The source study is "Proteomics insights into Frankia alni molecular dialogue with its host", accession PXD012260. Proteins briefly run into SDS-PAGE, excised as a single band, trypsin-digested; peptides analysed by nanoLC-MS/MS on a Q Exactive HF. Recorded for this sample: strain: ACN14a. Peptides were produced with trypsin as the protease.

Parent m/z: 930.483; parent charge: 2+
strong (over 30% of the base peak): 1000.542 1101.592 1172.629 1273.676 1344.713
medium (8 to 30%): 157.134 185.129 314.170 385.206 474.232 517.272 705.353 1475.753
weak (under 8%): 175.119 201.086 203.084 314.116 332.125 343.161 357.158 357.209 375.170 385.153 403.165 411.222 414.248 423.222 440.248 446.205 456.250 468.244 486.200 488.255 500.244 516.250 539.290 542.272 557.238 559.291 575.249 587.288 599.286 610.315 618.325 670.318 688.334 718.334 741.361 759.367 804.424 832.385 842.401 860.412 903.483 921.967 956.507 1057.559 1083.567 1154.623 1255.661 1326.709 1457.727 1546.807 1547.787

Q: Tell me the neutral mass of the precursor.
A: 1858.951 Da = 2 × (m/z − 1.00728).

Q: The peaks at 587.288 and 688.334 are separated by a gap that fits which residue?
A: The gap is 101.046, which matches threonine (T), residue mass 101.048.

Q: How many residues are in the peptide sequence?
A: 19 residues long.

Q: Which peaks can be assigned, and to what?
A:
| m/z | ion |
|---|---|
| 157.134 | a2 |
| 175.119 | y1 |
| 185.129 | b2 |
| 201.086 | int EA |
| 203.084 | int AM |
| 314.116 | int EAM-H2O |
| 314.170 | b3 |
| 332.125 | int EAM |
| 343.161 | int PTGS |
| 375.170 | int AMAT |
| 385.206 | b4 |
| 403.165 | int EAMA |
| 488.255 | a5 |
| 500.244 | y5-NH3 |
| 516.250 | b5 |
| 517.272 | y5 |
| 559.291 | a6 |
| 587.288 | b6 |
| 618.325 | y6 |
| 670.318 | b7-H2O |
| 688.334 | b7 |
| 705.353 | y7 |
| 741.361 | b8-H2O |
| 759.367 | b8 |
| 804.424 | y8 |
| 842.401 | b9-H2O |
| 860.412 | b9 |
| 903.483 | y9 |
| 921.967 | prec-NH3²⁺ |
| 1000.542 | y10 |
| 1101.592 | y11 |
| 1154.623 | y12-H2O |
| 1172.629 | y12 |
| 1255.661 | y13-H2O |
| 1273.676 | y13 |
| 1326.709 | y14-H2O |
| 1344.713 | y14 |
| 1475.753 | y15 |

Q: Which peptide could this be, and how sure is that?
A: AIEAMATATPVVSTPTGSR
How sure: 0.99